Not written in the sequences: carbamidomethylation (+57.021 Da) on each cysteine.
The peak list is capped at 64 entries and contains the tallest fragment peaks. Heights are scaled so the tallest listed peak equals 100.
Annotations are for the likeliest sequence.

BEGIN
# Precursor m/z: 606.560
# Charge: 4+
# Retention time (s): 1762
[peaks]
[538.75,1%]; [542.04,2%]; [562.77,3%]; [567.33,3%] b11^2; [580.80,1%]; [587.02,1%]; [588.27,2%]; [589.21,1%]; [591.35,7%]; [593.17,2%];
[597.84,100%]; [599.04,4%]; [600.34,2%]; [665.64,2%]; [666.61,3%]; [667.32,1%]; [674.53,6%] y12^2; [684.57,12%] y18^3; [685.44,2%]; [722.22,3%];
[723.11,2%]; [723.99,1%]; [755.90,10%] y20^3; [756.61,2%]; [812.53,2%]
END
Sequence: GTTLGKIEFEGQSVAFEDPNKR
Certainty: probable, 90%
Could also be: none in contention
Chemical formula: C106H167N29O36 | Neutral mass: 2422.211 Da | Order not shown by the fragments: G1-T2, T3-L4, G5-E10, Q12-R22

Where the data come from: This one is from Equus caballus. Tissue homogenized in RIPA buffer, SDS-PAGE, gel bands excised, in-gel trypsin digestion; nanoLC on PepMap C18 with a 60 min gradient, Orbitrap Fusion positive mode, DDA with CID ion-trap MS/MS. Proteins were cut into peptides with trypsin. Instrument used: Orbitrap Fusion. Fragment masses are of low resolution, good to about 0.5 m/z.